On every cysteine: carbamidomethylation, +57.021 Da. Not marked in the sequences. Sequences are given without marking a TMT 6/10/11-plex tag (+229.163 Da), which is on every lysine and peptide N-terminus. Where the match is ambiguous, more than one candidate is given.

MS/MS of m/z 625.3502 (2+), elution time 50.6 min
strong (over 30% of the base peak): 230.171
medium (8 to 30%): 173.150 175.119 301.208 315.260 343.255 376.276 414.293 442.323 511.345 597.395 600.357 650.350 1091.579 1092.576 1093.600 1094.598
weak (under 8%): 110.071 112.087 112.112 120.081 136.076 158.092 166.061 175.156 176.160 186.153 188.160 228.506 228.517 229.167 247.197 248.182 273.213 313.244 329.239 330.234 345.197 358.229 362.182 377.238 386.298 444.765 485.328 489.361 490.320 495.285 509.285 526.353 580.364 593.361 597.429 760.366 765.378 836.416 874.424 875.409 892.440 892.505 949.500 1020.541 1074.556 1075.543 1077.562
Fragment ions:
376.28  y1+ +K
490.32  y2+ +N
650.35  y3+ +C
765.38  y4+ +D
836.42  y5+ +A
949.50  y6+ +I
301.21  b1+ +A
414.29  b2+ +I
485.33  b3+ +A
600.36  b4+ +D
874.42  b6+ +CN
273.21  a1+
386.30  a2+
230.17  intact tag
Proposed peptides:
1. AIADCNK	secure
Mods: only the fixed ones
Theoretical neutral mass: 1248.6902 Da
Share of listed intensity explained: 41%
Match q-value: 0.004
Protein's organism: Saccharomyces cerevisiae
Cleavage: one end was not made by the enzyme
Residues the ladder does not order: none

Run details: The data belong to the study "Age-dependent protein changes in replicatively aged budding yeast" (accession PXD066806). The sample was prepared from Saccharomyces cerevisiae. The sample: strain: BY4743 (diploid); material: isolated nuclei. The protein sample was treated with trypsin for digestion. Mass spectrometer: Q Exactive.